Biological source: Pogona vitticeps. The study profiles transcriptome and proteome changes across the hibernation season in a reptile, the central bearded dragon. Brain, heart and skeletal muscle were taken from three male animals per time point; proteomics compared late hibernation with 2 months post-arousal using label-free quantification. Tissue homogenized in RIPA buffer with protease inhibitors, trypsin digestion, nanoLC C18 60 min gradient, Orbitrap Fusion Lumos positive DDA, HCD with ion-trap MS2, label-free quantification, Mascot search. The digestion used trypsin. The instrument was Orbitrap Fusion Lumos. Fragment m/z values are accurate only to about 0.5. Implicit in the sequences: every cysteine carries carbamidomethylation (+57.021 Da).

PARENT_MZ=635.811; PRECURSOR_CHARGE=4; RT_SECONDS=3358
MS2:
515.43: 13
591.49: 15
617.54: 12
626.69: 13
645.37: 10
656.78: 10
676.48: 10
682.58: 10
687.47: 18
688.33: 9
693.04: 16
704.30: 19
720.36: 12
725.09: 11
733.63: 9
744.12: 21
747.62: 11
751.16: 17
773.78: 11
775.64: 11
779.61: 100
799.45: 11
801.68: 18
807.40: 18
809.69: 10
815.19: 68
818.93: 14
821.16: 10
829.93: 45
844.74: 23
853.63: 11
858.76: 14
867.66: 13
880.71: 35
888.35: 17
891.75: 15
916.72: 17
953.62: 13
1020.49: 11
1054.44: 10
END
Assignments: 591.49 [y5], 687.47 [y12^2], 720.36 [y6], 744.12 [y13^2], 801.68 [y14^2], 807.40 [y7], 829.93 [y15^2], 867.66 [b15^2], 880.71 [y16^2], 1054.44 [b9]
Proposed peptide: RTSCEFTGDILRTPVSEDMLGR
Match probability: 90%
Formula: C105H174N32O37S2; Monoisotopic mass: 2539.2159 Da; Intensity explained: 28%; Cleavages seen: 8 of 21; Observed mass: 2539.215 Da; Residues the ladder does not order: R1-F6, L11-V15, D18-R22